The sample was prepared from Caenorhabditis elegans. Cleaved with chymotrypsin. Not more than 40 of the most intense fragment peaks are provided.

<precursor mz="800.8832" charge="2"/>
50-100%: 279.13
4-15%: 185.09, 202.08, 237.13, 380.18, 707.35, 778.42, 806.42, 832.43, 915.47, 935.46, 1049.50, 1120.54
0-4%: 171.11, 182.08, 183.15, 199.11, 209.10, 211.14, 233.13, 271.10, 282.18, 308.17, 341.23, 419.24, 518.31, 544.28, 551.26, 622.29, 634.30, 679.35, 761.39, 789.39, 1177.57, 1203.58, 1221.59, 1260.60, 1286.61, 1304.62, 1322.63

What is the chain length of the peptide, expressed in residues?
Residue count: 15.

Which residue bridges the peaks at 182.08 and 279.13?
The gap is 97.05, which matches proline (P), residue mass 97.05.

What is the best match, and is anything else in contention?
NSSPIAHVENATTPY, confident

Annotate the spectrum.
279.13 y2, 707.35 b7, 806.42 b8, 202.08 b2, 1120.54 b11, 935.46 b9, 380.18 y3, 1049.50 b10, 185.09 SP internal, 778.42 a8, 237.13 HV internal, 1203.58 b12-18, 679.35 a7, 518.31 PIAHV internal, 182.08 y1, 419.24 PIAH internal, 282.18 PIA internal, 1304.62 b13-18, 308.17 AHV internal, 199.11 TP internal, 271.10 b3-18, 1221.59 b12, 209.10 AH internal, 789.39 b8-17, 171.11 TP-28 internal, 1322.63 b13, 183.15 PI-28 internal, 211.14 PI internal

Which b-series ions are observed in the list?
b2, b7, b8, b9, b10, b11, b12 and b13.

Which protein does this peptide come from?
acylaminoacyl-peptidase (dpf-5, Q9TYX1), residues 659 to 673.

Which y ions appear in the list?
y1, y2 and y3.

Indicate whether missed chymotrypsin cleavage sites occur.
None present.